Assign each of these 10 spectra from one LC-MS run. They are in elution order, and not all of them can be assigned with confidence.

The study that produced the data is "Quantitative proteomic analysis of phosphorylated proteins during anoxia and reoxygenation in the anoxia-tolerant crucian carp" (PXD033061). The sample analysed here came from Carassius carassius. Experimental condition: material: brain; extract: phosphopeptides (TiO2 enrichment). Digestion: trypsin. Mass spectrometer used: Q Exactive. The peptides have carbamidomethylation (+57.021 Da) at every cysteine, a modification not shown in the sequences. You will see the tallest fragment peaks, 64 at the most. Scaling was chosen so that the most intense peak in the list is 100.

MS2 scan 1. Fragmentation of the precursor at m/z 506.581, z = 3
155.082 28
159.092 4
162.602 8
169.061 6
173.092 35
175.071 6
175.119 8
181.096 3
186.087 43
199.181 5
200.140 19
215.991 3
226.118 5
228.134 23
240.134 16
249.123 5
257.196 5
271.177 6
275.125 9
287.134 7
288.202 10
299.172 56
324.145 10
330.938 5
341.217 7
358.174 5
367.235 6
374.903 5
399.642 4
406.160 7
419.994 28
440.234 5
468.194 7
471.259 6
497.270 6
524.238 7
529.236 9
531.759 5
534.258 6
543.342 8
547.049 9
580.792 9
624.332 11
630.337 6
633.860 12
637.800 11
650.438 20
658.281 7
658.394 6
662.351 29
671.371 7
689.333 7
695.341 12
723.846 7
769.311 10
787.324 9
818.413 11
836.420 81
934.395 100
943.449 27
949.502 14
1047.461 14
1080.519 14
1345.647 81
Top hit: ATANLIFEEKKSS(+79.97)
Probability correct: 0.60
Alternative assignments: ATANLIFEEKKS(+79.97)S - 0.40
The fragments leave the site open.
Protein: Receptor expression-enhancing protein (LOC113109540, A0A6P6Q649)
Location: 177-189
Marked peaks (first sequence):
529.24  y4
658.28  y5
787.32  y6
934.40  y7
1047.46  y8
524.24  y8 2+
580.79  y9 2+
637.80  y10 2+
1345.65  y11
723.85  y12 2+
173.09  b2
358.17  b4
471.26  b5
175.07  y2-H3PO4
689.33  y6-H3PO4
769.31  y6-H2O
836.42  y7-H3PO4
949.50  y8-H3PO4
624.33  y11-H3PO4 2+
155.08  b2-H2O
226.12  b3-H2O
186.09  int AN
200.14  int NL-CO
228.13  int NL
257.20  int KK
287.13  int TAN
299.17  int ANL
341.22  int NLI
406.16  int FEE
534.26  int FEEK

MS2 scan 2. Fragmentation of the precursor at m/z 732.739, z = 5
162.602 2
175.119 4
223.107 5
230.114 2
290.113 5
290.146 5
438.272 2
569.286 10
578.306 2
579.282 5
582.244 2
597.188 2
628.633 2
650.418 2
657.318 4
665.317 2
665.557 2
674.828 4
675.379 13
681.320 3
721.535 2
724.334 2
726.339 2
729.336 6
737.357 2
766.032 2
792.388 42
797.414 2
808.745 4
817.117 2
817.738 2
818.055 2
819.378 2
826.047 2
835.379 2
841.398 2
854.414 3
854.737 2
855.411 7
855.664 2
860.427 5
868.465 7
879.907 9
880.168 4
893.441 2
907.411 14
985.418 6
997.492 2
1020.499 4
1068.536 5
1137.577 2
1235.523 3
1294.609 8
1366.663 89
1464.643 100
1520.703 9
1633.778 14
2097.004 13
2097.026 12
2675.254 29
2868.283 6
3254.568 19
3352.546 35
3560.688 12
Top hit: GSYSSQHTHPGPELRPLQS(+79.97)PEHHIDPIYEDR
Probability correct: 0.90
Calculated monoisotopic mass: 3658.6590 Da
Protein: Catenin delta-2 isoform X1 (ctnnd2a, A0A6P6J7J8)
Location: 390-420
Residues whose order the peaks leave open: G1-Y3, S4-H9, P10-S19, P20-E21, P26-E29
Marked peaks:
175.12  y1
290.15  y2
792.39  y6
907.41  y7
1020.50  y8
579.28  y9 2+
1294.61  y10
1520.70  y12
2675.25  y22
3352.55  y28
985.42  b9
2868.28  b25
3254.57  y28-H3PO4
290.11  b3-H2O
729.34  p-NH3 5+

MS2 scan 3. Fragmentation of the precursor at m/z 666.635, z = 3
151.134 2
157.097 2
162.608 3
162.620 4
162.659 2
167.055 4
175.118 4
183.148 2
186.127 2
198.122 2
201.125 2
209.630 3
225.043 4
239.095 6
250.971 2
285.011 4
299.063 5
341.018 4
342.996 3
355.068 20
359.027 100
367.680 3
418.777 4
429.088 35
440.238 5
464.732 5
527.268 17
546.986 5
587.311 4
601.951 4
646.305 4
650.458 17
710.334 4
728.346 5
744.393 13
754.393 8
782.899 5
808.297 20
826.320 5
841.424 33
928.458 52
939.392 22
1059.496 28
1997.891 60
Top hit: HS(+79.97)FSSSLLMSSNLSHQR
Probability correct: 0.60
Alternative assignments: HSFS(+79.97)SSLLMSSNLSHQR - 0.20; HSFSS(+79.97)SLLMSSNLSHQR - 0.15
The fragments leave the site open.
Marked peaks (first sequence):
175.12  y1
440.24  y3
527.27  y4
754.39  y6
841.42  y7
928.46  y8
464.73  y8 2+
1059.50  y9
939.39  b8
808.30  b7-H2O
1997.89  p

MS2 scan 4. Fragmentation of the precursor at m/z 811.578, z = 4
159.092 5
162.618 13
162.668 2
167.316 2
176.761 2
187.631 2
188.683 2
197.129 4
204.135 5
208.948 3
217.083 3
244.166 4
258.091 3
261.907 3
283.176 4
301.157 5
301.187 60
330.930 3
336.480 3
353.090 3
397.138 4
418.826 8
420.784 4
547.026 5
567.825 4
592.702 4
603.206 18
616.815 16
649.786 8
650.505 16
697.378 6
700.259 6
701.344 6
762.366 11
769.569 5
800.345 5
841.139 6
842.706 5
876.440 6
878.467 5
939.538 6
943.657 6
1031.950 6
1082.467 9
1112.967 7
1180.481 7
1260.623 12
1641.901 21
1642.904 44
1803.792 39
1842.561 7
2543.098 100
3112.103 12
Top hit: GMS(+79.97)TDEPPWTEEGEESADHHYYNSIPGK
Probability correct: 0.45
Alternative assignments: GMST(+79.97)DEPPWTEEGEESADHHYYNSIPGK - 0.15; GMSTDEPPWTEEGEESADHHY(+79.97)YNSIPGK - 0.05; GMSTDEPPWTEEGEESADHHYYNS(+79.97)IPGK - 0.05
The fragments leave the site open.
Marked peaks (first sequence):
204.14  y2
301.19  y3
1803.79  y16
2543.10  y22
283.18  y3-H2O
258.09  b3-H3PO4
603.21  b6-H3PO4
700.26  b7-H3PO4
217.08  int TD
159.09  Imm-W

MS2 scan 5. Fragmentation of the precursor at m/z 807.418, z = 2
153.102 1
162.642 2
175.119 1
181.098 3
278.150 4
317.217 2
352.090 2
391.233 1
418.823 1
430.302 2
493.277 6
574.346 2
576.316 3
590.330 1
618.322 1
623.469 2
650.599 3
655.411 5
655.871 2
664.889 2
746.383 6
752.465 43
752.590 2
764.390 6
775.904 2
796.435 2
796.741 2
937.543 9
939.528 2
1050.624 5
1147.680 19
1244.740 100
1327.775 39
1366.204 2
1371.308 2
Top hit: T(+79.97)STPPLGQPPQLGLK
Probability correct: 0.40
Alternative assignments: TST(+79.97)PPLGQPPQLGLK - 0.30; TS(+79.97)TPPLGQPPQLGLK - 0.25
The fragments leave the site open.
Marked peaks (first sequence):
317.22  y3
430.30  y4
655.41  y6
752.47  y7
937.54  y9
1050.62  y10
1147.68  y11
574.35  y11 2+
1244.74  y12
1327.78  y13-H2O
352.09  b3-H2O
764.39  b8-H3PO4
493.28  int PPLGQ
590.33  int PPLGQP

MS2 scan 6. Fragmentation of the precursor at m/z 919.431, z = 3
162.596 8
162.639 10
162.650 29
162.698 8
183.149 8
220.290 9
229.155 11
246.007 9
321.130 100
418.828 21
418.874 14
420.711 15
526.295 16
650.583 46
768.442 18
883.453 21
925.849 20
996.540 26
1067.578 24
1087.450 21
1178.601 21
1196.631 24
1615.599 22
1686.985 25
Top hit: VLKSLTS(+79.97)S(+79.97)PSNGASAEALDLELHEK
Probability correct: 0.10
Alternative assignments: VLKS(+79.97)LTSS(+79.97)PSNGASAEALDLELHEK - 0.10; VLKSLTSS(+79.97)PS(+79.97)NGASAEALDLELHEK - 0.05; VLKSLTSS(+79.97)PSNGAS(+79.97)AEALDLELHEK - 0.05
The fragments leave the site open.
Marked peaks (first sequence):
526.30  y4
883.45  y7
996.54  y8
1067.58  y9
1196.63  y10
1178.60  y10-H2O

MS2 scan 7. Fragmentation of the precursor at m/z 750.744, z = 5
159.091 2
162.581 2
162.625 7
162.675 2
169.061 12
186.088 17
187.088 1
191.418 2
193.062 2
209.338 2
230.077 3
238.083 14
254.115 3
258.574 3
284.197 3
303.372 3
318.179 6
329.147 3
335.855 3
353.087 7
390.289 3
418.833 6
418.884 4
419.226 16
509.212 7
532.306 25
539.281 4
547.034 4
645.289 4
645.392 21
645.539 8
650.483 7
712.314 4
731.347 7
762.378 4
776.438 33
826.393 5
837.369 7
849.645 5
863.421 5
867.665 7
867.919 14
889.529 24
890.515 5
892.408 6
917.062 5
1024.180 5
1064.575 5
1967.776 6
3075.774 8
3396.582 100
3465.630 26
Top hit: GQS(+79.97)PSGSMGSDKDSHIQHMDKVNDELLMLITGNK
Probability correct: 0.55
Marked peaks:
318.18  y3
419.23  y4
532.31  y5
645.39  y6
776.44  y7
889.53  y8
186.09  b2
353.09  b3
169.06  b2-NH3
329.15  int VND

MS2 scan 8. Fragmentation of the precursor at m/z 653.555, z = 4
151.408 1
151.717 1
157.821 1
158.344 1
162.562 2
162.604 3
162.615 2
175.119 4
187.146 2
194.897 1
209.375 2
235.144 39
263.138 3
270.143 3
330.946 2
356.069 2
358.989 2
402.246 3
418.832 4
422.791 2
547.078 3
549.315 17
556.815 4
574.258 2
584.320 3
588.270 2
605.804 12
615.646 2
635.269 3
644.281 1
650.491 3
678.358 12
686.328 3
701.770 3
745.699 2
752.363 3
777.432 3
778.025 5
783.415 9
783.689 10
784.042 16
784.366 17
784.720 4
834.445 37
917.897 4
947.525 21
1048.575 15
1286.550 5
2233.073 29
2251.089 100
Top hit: YVTDRFDS(+79.97)QSFHTIGVEFLNR
Probability correct: 0.35
Alternative assignments: YVTDRFDSQS(+79.97)FHTIGVEFLNR - 0.35; YVT(+79.97)DRFDSQSFHTIGVEFLNR - 0.15
The fragments leave the site open.
Protein: small monomeric GTPase (LOC113113349, A0A6P6QSE7)
Location: 27-47
Marked peaks (first sequence):
175.12  y1
402.25  y3
549.32  y4
678.36  y5
777.43  y6
834.45  y7
947.53  y8
1048.58  y9
783.69  y19 3+
263.14  b2
917.90  b15 2+
584.32  y10-H2O 2+
2251.09  y19-H3PO4
235.14  a2

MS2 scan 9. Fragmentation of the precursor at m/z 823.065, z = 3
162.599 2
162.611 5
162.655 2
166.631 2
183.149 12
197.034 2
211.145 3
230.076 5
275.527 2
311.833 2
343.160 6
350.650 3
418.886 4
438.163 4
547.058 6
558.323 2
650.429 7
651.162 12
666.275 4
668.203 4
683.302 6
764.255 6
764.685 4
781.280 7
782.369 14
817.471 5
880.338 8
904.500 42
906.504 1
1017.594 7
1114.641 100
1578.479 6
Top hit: QES(+79.97)QDIVLGGDMPISSIQATVAK
Probability correct: 0.90
Calculated monoisotopic mass: 2466.1713 Da
Protein: Tyrosine-protein phosphatase non-receptor type 23 (ptpn23a, A0A6P6R3D2)
Location: 1776-1798
Residues whose order the peaks leave open: Q1-D5, L8-M12, S16-K23
Marked peaks:
817.47  y8
904.50  y9
1017.59  y10
1114.64  y11
668.20  b5
781.28  b6
880.34  b7
651.16  b5-NH3
683.30  b6-H3PO4
764.26  b6-NH3
782.37  b7-H3PO4
183.15  int PI-CO
211.15  int PI
230.08  int GGD
343.16  int LGGD

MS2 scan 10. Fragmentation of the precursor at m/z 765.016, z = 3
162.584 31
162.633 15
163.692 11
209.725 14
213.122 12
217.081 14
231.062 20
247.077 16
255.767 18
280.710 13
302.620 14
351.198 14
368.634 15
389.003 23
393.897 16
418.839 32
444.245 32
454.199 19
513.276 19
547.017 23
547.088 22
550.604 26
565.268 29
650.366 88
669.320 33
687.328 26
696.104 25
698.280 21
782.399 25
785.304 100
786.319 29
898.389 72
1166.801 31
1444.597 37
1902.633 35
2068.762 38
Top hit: SESGGLGVSMVEYVLSSS(+79.97)PAEK
Probability correct: 0.65
Alternative assignments: SESGGLGVSMVEYVLSS(+79.97)SPAEK - 0.20
The fragments leave the site open.
Marked peaks (first sequence):
444.25  y4
698.28  y6
785.30  y7
898.39  y8
217.08  b2
687.33  b8
669.32  b8-H2O